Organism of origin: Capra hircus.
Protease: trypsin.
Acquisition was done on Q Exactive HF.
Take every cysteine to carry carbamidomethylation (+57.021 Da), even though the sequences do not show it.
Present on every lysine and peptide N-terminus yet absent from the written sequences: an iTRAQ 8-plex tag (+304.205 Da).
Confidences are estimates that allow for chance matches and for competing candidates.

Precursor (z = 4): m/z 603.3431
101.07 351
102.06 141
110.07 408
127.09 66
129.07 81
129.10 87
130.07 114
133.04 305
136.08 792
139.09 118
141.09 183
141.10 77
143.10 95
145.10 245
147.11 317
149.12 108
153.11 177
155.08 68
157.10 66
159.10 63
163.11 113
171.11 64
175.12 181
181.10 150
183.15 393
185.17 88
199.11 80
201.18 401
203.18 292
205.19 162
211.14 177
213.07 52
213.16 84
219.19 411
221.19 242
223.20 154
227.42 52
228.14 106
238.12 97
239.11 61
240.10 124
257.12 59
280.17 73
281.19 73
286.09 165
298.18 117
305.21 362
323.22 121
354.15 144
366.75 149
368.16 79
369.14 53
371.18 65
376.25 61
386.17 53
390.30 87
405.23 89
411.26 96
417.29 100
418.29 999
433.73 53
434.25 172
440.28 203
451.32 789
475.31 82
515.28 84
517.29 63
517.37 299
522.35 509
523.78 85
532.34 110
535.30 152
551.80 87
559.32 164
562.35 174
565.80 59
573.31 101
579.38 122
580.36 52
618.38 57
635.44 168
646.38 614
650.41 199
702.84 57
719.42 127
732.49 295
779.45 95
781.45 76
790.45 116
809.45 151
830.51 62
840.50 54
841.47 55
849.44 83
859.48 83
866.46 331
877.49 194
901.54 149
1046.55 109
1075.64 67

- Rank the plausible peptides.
  LGGNYGPTVLVQQEAQK (confident, 99%)

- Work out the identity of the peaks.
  {"101.07": "Q immonium", "102.06": "E immonium", "136.08": "Y immonium", "368.16": "QQE-H2O internal", "386.17": "QQE internal", "390.30": "a1", "411.26": "PTVL internal", "418.29": "b1", "451.32": "y1", "475.31": "b2", "532.34": "b3", "562.35": "y2-NH3", "579.38": "y2", "618.38": "a4", "646.38": "b4", "650.41": "y3", "779.45": "y4", "781.45": "a5", "809.45": "b5", "849.44": "b6-NH3", "866.46": "b6", "1046.55": "b8-H2O"}

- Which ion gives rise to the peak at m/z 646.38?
  Ion b4 is the peak at m/z 646.38: the first 4 residues (LGGN), charge 1+.

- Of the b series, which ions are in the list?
  b1, b2, b3, b4, b5 and b6.